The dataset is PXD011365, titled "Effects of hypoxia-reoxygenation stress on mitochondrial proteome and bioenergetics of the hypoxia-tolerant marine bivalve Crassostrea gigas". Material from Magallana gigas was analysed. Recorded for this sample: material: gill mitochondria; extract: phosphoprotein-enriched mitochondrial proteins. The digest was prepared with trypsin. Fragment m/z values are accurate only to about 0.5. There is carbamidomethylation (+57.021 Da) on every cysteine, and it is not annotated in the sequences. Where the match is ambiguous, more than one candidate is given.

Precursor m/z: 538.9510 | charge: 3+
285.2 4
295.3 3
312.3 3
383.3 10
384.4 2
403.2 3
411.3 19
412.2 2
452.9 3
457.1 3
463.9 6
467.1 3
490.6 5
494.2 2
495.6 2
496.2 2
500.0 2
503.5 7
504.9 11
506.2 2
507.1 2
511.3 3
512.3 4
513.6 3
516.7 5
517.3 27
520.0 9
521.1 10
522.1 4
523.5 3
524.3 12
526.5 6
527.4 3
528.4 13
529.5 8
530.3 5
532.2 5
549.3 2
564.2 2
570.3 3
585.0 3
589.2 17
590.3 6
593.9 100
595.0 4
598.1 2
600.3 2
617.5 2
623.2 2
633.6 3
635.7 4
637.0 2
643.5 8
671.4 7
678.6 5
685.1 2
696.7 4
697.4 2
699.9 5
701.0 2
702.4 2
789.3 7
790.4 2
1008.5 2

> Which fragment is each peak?
403.2 [y3 +NNR], 589.2 [y4 +W], 702.4 [y5 +I], 789.3 [y6 +S], 463.9 [y7^2 +H], 593.9 [y9^2 +LF], 643.5 [y10^2 +V], 699.9 [y11^2 +L], 528.4 [y8-H2O^2], 411.3 [b4-H2O], 524.3 [b5-H2O], 504.9 [b9-H2O^2], 412.2 [b4-H2O iso1], 590.3 [y4 iso1], 790.4 [y6 iso1]

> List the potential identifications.
ESLVLFHSIWNNR
Confidence: 99%

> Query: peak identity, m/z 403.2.
Ion: y3. m/z: 403.2. Corresponds to the last 3 residues (NNR), charge 1+.